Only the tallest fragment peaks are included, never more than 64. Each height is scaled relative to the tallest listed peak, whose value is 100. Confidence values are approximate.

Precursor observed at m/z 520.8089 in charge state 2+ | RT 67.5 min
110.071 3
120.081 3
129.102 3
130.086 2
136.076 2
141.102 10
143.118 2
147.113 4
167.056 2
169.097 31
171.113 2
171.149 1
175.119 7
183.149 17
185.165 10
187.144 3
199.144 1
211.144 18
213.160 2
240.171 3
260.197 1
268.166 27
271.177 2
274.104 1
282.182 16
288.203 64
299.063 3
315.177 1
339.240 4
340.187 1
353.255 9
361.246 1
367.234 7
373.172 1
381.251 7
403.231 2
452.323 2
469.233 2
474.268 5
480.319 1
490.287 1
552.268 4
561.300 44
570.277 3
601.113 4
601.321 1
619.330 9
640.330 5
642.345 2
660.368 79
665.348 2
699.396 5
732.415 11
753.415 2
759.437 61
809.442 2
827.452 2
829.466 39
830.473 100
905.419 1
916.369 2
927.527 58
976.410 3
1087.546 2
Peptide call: LPAVVSADLR, 0.99
Chemical formula: C46H81N13O14; Cleavages seen: 9 of 9; Protein: Electron transfer flavoprotein subunit beta (g.14212, A0A1B6F3Z7); Precursor neutral mass: 1039.603 Da
Peak annotations:
* 830.47 = y8
* 660.37 = y6
* 288.20 = y2
* 759.44 = y7
* 927.53 = y9
* 561.30 = y5
* 169.10 = int PA
* 268.17 = int PAV
* 211.14 = b2
* 183.15 = a2
* 282.18 = b3
* 141.10 = int PA-CO
* 353.26 = a4
* 367.23 = int PAVV
* 175.12 = y1
* 381.25 = b4
* 474.27 = y4
* 143.12 = int AV-CO
* 271.18 = y2-NH3
* 452.32 = a5
* 753.42 = b8
* 171.11 = int AV
* 403.23 = y3
* 274.10 = int SAD
* 199.14 = int VV
* 171.15 = int VV-CO
* 373.17 = int VSAD
* 480.32 = b5
Probable second peptide in the scan: LVPLEETIK, charge 2, m/z 521.31; its peaks: y1 147.11, b2 213.16, y2 260.20, y3 361.25, y4 490.29, y5 619.33, y6 732.42, y7 829.47

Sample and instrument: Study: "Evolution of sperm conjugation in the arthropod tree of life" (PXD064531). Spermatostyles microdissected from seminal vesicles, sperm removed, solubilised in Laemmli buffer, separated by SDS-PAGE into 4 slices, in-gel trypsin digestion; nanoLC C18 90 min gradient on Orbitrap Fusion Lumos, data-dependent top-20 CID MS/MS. Sample conditions: organism: Cuerna striata; material: spermatostyles (pooled from several males); extract: SDS-PAGE gel slice, in-gel tryptic digest; fraction: gel slice 4. The sample was digested using trypsin. Analysis was carried out on Orbitrap Fusion Lumos.